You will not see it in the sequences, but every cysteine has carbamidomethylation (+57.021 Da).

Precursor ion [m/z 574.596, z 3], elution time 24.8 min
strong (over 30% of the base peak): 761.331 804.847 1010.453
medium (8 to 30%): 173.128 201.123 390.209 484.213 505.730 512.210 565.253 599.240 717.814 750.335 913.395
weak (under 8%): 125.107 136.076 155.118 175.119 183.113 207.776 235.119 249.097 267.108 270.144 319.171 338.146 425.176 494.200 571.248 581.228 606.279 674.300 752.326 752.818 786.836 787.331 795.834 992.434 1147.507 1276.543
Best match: LSSSAEHPYGSSEAGSR, high
Modified residues: none
Elemental formula: C70H108N22O29
Protein match: dCTP deaminase, dUMP-forming (dcd, A0A9R0P7Q9)
Position in protein: 154-170
Protein's organism: Amycolatopsis mediterranei
Measured neutral mass: 1720.766 Da
Order not shown by the fragments: G10-S11, S12-E13, G15-S16
Interpreted peaks:
m/z 1010.453: y10
m/z 804.847: y16²⁺
m/z 761.331: y15²⁺
m/z 173.128: a2
m/z 201.123: b2
m/z 750.335: y8
m/z 913.395: y9
m/z 390.209: y4
m/z 565.253: y11-H2O²⁺
m/z 505.730: y10²⁺
m/z 717.814: y14²⁺
m/z 1147.507: y11
m/z 267.108: internal-EH
m/z 674.300: y13²⁺
m/z 183.113: b2-H2O
m/z 795.834: y16-H2O²⁺
m/z 235.119: internal-HP
m/z 175.119: y1
m/z 319.171: y3
m/z 136.076: imm Y
m/z 752.326: y15-H2O²⁺
m/z 338.146: internal-AEH
m/z 425.176: internal-SAEH
m/z 270.144: b3-H2O
m/z 992.434: y10-H2O
m/z 606.279: y6
m/z 249.097: internal-EH-H2O
m/z 1276.543: y12
m/z 752.818: y15-NH3²⁺

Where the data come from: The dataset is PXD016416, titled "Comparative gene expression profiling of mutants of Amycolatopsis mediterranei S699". Taxonomy: Amycolatopsis mediterranei S699. Sample details: material: cells. Proteins were proteolysed with trypsin. Instrument: Q Exactive.